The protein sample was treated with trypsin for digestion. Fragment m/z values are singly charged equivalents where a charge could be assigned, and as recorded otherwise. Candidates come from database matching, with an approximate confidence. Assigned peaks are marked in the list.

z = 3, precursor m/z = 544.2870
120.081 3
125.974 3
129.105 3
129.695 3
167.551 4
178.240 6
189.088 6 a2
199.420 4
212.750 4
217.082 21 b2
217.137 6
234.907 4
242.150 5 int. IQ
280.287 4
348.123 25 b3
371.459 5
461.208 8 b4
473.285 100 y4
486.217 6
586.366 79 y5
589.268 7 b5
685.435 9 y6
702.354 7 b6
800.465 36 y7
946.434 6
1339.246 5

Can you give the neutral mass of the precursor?
(m/z − 1.00728) × 3 = 1629.839 Da.

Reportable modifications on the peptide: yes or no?
Modifications to report: none.

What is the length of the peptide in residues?
The peptide is 14 residues long.

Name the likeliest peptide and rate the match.
SEMIQLEDVLGQLR
Conf.: 99%
Other candidates: none in contention

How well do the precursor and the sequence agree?
Expected m/z 544.2871; deviation -0.3 ppm.

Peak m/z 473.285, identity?
The ion y4 accounts for m/z 473.285: the last 4 residues (GQLR), charge 1+.